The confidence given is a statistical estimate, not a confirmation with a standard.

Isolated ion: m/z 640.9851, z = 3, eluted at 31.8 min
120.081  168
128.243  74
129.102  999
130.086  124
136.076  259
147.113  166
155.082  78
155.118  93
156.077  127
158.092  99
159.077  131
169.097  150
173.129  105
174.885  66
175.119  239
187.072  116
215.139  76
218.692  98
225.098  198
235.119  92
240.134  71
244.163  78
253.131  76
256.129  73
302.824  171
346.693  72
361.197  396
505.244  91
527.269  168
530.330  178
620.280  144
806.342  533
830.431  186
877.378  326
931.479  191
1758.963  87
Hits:
  RYNADADALTGDQPASKK (high)
PTMs: none; Molecular formula: C80H129N25O30; Calculated mass: 1919.9337 Da; Error: -0.1 ppm; Intensity explained: 53%; Neutral mass: 1919.933 Da
Ions assigned: [(129.102, "y_1-H2O"), (806.342, "b_7"), (877.378, "b_8"), (136.076, "immonium Y"), (931.479, "y_9"), (830.431, "y_8"), (530.330, "y_5"), (147.113, "y_1"), (620.280, "b_5"), (130.086, "y_1-NH3"), (505.244, "b_4"), (253.131, "b_4^2"), (256.129, "PAS internal")]

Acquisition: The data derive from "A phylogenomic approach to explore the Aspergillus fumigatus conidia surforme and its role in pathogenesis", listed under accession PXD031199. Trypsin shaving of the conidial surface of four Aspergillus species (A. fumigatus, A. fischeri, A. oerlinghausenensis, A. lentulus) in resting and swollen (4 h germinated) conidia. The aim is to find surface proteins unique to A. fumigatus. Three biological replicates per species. Recorded for this sample: material: conidial surface peptides (trypsin shaving); medium: potato dextrose agar. Protease used: trypsin. MS used: Q Exactive HF.